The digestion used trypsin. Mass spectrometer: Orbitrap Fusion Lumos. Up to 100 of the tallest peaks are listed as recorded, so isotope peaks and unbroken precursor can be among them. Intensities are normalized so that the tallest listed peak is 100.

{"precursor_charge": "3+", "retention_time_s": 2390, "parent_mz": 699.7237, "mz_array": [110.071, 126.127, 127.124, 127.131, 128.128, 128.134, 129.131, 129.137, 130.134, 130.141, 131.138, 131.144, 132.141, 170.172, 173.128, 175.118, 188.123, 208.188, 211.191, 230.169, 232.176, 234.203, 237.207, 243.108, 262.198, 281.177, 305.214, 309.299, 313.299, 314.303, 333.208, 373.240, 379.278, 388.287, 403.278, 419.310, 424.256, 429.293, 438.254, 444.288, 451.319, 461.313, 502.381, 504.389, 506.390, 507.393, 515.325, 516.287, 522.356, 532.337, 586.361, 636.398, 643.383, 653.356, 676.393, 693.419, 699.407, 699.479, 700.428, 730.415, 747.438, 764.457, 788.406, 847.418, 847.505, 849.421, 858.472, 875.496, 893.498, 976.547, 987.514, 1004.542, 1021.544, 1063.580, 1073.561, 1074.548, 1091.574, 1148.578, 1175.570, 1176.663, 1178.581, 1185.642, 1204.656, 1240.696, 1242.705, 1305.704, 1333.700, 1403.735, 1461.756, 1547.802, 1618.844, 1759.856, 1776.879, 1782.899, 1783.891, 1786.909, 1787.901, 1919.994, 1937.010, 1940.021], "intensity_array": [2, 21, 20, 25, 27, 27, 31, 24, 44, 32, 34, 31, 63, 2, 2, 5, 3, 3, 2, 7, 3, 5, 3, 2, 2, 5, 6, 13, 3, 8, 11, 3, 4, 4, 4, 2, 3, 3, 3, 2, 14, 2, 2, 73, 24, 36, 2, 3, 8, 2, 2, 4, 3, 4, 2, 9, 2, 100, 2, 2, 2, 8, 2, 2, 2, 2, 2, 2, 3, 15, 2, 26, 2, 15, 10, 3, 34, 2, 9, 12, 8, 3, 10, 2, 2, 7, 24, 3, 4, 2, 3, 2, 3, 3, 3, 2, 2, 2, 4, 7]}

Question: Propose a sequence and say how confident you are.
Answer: (+304.21)-RAAGSQESLEAGNAK(+304.21)
How sure: 0.99

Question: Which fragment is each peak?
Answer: 126.13 (reporter ion) | 127.12 (reporter ion) | 127.13 (reporter ion) | 128.13 (reporter ion) | 128.13 (reporter ion) | 129.13 (reporter ion) | 129.14 (reporter ion) | 130.13 (reporter ion) | 130.14 (reporter ion) | 131.14 (reporter ion) | 131.14 (reporter ion) | 132.14 (reporter ion) | 243.11 (internal AGN) | 305.21 (intact tag) | 438.25 (b6^2+) | 451.32 (y1) | 461.31 (b1) | 515.33 (b2-17) | 522.36 (y2) | 586.36 (b3-17) | 636.40 (y3) | 643.38 (b4-17) | 676.39 (y4-17) | 693.42 (y4) | 730.42 (b5-17) | 747.44 (b5) | 764.46 (y5) | 788.41 (b13^2+) | 847.51 (a6) | 858.47 (b6-17) | 875.50 (b6) | 893.50 (y6) | 976.55 (a7) | 987.51 (b7-17) | 1004.54 (b7) | 1063.58 (a8) | 1073.56 (b8-18) | 1074.55 (b8-17) | 1091.57 (b8) | 1176.66 (a9) | 1204.66 (b9) | 1305.70 (a10) | 1333.70 (b10) | 1461.76 (b12) | 1547.80 (y13-18) | 1618.84 (y14-18)

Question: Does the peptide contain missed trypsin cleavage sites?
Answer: Number missed: 1, directly after R1.

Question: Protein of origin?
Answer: Sister chromatid cohesion protein PDS5 homolog A (Pds5a, Q6A026), residues 1296 to 1310.

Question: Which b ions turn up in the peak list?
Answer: b1, b5, b6, b7, b8, b9, b10, b12 and b13.